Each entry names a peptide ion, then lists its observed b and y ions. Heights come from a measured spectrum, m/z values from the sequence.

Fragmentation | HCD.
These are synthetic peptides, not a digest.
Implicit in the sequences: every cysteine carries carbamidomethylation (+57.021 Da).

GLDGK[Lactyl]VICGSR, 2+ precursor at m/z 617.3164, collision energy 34
171.113 [100] [b2]
175.119 [38] [y1]
262.151 [10] [y2]
286.140 [48] [b3]
319.172 [72] [y3]
343.161 [20] [b4]
474.750 [10] [y8 2+]
543.277 [22] [b5]
642.346 [12] [b6]
755.430 [3] [b7]
948.493 [79] [y8]

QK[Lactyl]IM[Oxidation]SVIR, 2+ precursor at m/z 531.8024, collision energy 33
175.119 [64] [y1]
288.203 [29] [y2]
311.173 [17] [y5 2+]
329.182 [24] [b2]
367.715 [8] [y6 2+]
387.271 [17] [y3]
442.266 [5] [b3]
467.773 [5] [y7 2+]
474.303 [76] [y4]
621.339 [85] [y5]
734.423 [100] [y6]
934.539 [8] [y7]

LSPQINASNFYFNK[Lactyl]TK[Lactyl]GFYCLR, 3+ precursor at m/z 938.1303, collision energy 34
175.119 [22] [y1]
201.123 [100] [b2]
288.203 [7] [y2]
1028.013 [8] [b17 2+]
1137.536 [36] [y17 2+]
1194.078 [12] [y18 2+]